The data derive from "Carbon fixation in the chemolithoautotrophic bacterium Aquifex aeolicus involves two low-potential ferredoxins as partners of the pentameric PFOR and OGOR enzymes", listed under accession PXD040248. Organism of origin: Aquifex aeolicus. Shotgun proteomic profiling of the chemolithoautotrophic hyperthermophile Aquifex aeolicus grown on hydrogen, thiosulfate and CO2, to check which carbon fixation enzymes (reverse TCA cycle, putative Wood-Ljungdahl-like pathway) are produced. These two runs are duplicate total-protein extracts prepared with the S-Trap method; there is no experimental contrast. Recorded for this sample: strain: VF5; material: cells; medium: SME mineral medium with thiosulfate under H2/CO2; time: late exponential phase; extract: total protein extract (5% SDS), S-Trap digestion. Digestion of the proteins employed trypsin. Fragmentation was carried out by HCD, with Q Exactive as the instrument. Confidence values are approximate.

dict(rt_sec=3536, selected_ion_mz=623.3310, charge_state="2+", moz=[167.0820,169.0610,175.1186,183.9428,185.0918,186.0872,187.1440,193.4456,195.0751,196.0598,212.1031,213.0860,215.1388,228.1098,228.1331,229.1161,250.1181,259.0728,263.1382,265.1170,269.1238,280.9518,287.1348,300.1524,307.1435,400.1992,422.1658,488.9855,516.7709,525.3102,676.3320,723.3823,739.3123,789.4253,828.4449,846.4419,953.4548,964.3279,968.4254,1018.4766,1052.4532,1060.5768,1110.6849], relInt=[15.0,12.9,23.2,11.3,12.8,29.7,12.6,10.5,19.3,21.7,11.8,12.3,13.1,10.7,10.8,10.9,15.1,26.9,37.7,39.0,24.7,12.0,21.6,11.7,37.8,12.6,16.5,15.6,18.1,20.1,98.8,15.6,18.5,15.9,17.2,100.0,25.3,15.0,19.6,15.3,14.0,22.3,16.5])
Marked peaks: y_1 +R = 175.1186, y_7 = 676.3320, y_8 +I = 789.4253, y_9 +G = 846.4419, y_11 +TL = 1060.5768, b_2 +GQ = 186.0872, b_3 +T = 287.1348, b_2-NH3 = 169.0610, b_3-H2O = 269.1238, internal-GIG = 228.1331
Proposed sequence: GQTLGIGSGNVSR, probability 0.99
Molecular formula: C50H88N18O19 | Calculated mass: 1244.6473 Da | Backbone bonds with an ion: 6 of 12 | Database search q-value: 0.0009 | Order not shown by the fragments: G1-Q2, G7-S12